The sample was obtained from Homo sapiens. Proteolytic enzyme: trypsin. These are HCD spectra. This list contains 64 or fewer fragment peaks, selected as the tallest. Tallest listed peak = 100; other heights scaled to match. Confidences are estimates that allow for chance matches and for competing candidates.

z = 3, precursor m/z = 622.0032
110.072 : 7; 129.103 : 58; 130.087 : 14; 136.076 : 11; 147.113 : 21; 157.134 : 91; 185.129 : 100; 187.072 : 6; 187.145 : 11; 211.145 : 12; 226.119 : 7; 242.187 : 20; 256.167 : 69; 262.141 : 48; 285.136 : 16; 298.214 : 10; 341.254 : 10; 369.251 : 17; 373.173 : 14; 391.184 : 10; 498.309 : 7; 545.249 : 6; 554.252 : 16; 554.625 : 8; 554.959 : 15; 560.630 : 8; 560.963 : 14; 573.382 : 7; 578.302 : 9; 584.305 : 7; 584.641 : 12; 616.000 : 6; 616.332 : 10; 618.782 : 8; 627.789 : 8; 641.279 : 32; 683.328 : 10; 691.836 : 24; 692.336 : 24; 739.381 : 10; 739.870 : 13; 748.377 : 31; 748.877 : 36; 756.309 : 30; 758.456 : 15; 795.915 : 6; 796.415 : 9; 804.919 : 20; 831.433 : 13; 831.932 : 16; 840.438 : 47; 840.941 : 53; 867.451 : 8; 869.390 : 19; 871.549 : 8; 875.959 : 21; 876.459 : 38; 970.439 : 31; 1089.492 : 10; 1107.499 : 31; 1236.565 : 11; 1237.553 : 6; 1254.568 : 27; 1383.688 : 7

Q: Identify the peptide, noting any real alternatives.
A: LAALLKFHTLDSYEDK
Estimated confidence: 0.99

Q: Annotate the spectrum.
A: 185.129 [b2]; 157.134 [a2]; 256.167 [b3]; 129.103 [y1-H2O]; 840.941 [y14++ 13C]; 262.141 [y2]; 840.438 [y14++]; 876.459 [y15++ 13C]; 748.877 [y12++ 13C]; 641.279 [y5]; 1107.499 [y9]; 748.377 [y12++]; 970.439 [y8]; 756.309 [y6]; 1254.568 [y10]; 692.336 [y11++ 13C]; 691.836 [y11++]; 875.959 [y15++]; 147.113 [y1]; 804.919 [y13++]; 242.187 [internal LK]; 869.390 [y7]; 369.251 [b4]; 554.252 [y4]; 285.136 [internal FH]; 831.932 [y14-NH3++]; 373.173 [y3-H2O]; 560.963 [y14+++ 13C]; 130.087 [y1-NH3]; 739.870 [y12-NH3++]; 831.433 [y14-H2O++]; 584.641 [y15+++ 13C]; 1236.565 [y10-H2O]; 136.076 [Imm-Y]; 341.254 [a4]; 616.332 [prec-NH3+++]; 391.184 [y3]; 683.328 [y11-NH3++]; 298.214 [internal ALL]; 1089.492 [y9-H2O]; 796.415 [y13-H2O++ 13C]; 867.451 [y15-NH3++]; 627.789 [y10++]; 618.782 [y10-H2O++]; 560.630 [y14+++]; 498.309 [b9++]; 584.305 [y15+++]; 110.072 [Imm-H]; 616.000 [prec-H2O+++]; 795.915 [y13-H2O++]; 545.249 [y9-H2O++]